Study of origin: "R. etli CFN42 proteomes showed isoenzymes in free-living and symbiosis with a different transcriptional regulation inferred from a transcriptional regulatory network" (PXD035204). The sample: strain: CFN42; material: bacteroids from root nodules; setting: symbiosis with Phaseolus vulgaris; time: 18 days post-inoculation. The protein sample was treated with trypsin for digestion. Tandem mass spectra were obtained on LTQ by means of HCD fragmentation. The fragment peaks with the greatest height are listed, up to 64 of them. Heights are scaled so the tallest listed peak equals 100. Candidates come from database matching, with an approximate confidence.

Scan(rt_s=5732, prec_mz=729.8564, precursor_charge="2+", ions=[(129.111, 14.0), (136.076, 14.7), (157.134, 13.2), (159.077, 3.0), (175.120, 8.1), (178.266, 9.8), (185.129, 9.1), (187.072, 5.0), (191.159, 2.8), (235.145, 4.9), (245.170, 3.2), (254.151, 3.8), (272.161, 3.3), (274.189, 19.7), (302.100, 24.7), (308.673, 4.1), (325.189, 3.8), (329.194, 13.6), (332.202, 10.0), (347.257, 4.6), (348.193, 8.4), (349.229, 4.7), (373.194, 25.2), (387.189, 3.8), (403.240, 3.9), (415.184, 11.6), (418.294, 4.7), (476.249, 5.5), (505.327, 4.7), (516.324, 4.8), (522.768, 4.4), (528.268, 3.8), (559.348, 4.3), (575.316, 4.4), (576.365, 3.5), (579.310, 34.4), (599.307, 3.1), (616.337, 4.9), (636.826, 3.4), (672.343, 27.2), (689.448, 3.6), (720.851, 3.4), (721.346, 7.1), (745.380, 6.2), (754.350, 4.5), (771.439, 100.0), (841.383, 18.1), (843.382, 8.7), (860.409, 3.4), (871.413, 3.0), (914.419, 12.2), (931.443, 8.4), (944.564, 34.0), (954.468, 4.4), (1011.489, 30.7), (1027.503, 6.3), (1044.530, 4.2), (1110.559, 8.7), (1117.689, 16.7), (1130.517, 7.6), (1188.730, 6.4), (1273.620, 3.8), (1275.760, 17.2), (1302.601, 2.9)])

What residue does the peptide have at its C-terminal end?
R = arginine.

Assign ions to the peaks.
| m/z | ion |
|---|---|
| 175.120 | y1+ +R |
| 329.194 | y3+ +PG |
| 616.337 | y5+ +MR |
| 745.380 | y6+ +E |
| 373.194 | y6++ |
| 860.409 | y7+ +D |
| 931.443 | y8+ +A |
| 1044.530 | y9+ +L |
| 522.768 | y9++ |
| 579.310 | y10++ +L |
| 636.826 | y11++ +D |
| 672.343 | y12++ +A |
| 187.072 | b2+ +DA |
| 302.100 | b3+ +D |
| 415.184 | b4+ +L |
| 528.268 | b5+ +L |
| 599.307 | b6+ +A |
| 843.382 | b8+ +DE |
| 1130.517 | b10+ +MR |
| 914.419 | y8-NH3+ |
| 1027.503 | y9-NH3+ |
| 159.077 | a2+ |
| 387.189 | a4+ |
| 720.851 | precursor-H2O++ |
| 721.346 | precursor-NH3++ |

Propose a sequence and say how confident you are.
#1 DADLLADEMRPGR [near certain, 99%]
Further peaks fit a co-eluting peptide: ALYVGISSYNSQR (2+, m/z 729.37): b2+ 185.129, b3+ 348.193, y6+ 754.350, y7+ 841.383, y8+ 954.468, y9+ 1011.489, y10+ 1110.559, y11+ 1273.620